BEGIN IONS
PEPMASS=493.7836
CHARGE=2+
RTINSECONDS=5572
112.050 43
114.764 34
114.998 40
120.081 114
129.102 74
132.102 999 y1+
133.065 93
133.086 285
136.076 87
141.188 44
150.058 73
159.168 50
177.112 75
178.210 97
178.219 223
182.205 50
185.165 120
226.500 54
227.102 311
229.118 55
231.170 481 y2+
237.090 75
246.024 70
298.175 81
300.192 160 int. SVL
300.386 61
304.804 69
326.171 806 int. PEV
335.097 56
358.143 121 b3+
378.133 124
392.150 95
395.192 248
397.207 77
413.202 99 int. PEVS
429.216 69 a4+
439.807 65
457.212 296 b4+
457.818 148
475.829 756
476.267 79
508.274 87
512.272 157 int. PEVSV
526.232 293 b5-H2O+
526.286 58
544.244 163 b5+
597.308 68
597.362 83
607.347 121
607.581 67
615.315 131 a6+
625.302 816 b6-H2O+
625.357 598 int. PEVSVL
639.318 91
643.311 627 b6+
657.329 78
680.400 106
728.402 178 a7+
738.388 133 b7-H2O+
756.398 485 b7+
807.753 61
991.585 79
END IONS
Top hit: MPEVSVLVL, 99%
Formula: C45H79N9O13S
Error: +0.9 ppm
Matched intensity: 58%
From protein: Cullin-7 (CUL7, Q14999)
Stretches of unproven order: M1-E3

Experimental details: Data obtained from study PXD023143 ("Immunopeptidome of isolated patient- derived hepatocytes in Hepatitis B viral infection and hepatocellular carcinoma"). The sample originates from Homo sapiens. Data were acquired on peptides that had not been treated with a protease. Mass spectrometer: Orbitrap Fusion Lumos. Fragmentation method: HCD.